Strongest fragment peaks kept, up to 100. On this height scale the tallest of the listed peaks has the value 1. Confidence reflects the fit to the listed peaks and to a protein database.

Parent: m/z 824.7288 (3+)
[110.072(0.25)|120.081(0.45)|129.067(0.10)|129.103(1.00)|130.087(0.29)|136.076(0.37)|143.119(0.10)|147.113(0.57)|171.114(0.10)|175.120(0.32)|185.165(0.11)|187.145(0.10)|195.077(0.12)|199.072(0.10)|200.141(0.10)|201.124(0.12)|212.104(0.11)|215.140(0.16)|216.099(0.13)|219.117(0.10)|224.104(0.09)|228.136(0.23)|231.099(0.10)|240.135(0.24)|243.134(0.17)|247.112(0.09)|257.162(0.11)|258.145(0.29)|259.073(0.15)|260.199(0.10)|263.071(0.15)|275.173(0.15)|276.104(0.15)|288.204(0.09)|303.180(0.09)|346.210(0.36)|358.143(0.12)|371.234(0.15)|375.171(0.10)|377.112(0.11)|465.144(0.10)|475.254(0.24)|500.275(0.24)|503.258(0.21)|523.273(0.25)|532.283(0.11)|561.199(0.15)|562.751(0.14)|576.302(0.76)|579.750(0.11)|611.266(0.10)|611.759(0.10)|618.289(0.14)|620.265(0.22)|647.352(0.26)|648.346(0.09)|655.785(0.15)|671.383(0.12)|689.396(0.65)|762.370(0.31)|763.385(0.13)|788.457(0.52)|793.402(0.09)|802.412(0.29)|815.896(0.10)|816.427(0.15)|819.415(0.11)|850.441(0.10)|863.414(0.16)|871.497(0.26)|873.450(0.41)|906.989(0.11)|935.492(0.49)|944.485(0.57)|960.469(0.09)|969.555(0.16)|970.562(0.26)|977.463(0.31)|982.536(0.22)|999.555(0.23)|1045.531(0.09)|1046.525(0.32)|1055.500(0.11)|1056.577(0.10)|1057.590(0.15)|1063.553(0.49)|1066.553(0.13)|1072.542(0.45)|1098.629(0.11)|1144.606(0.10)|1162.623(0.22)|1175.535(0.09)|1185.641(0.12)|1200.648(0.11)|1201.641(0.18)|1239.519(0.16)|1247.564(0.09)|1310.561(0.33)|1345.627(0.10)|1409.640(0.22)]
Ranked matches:
1. KELEFDTNM[Oxidation]DAVQM[Oxidation]VITEAQK - 99%
Chemical formula: C104H170N26O39S2
Calculated mass: 2471.1560 Da
Mass error: +3.5 ppm
From protein: Laminin subunit gamma-2 (LAMC2, Q13753)
Location: 1063-1083
Species: Homo sapiens
Peak identities: y1 147.113, y2 275.173, y3 346.210, y4 475.254, y5 576.302, y6 689.396, y7 788.457, y8 935.492, y9 1063.553, y9^2 532.283, y10 1162.623, b2 258.145, b3 371.234, b4 500.275, b5 647.352, b6 762.370, b7 863.414, b8 977.463, b9^2 562.751, b10 1239.519, b10^2 620.265, b11 1310.561, b11^2 655.785, b12 1409.640, y1-H2O 129.103, y1-NH3 130.087, y2-H2O 257.162, y6-H2O 671.383, y8-CH4SO 871.497, y9-CH4SO 999.555, y9-H2O 1045.531, y9-NH3 1046.525, y9-H2O^2 523.273, y10-H2O 1144.606, b2-H2O 240.135, b10-CH4SO 1175.535, b10-H2O^2 611.266, b10-NH3^2 611.759, b12-CH4SO 1345.627, int(AV-CO) 143.119, int(AV) 171.114, int(IT-CO) 187.145, int(VQ-CO) 200.141, int(IT) 215.140, int(TN) 216.099, int(M[Oxidation]V-CO) 219.117, int(VQ) 228.136, int(TE) 231.099, int(EL) 243.134, int(M[Oxidation]V) 247.112, int(M[Oxidation]D) 263.071, int(QM[Oxidation]) 276.104, int(VQM[Oxidation]) 375.171, int(NM[Oxidation]D) 377.112, immonium F 120.081

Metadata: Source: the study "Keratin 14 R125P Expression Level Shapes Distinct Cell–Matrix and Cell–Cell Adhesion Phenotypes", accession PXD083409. The biological source of the sample is Homo sapiens. The sample: material: integrin adhesion complexes from keratinocytes; time: 72 h culture; extract: DTBP-crosslinked integrin adhesion complex isolation, in-gel trypsin digestion. The protease here was trypsin. What were the spectra measured on? Q Exactive HF.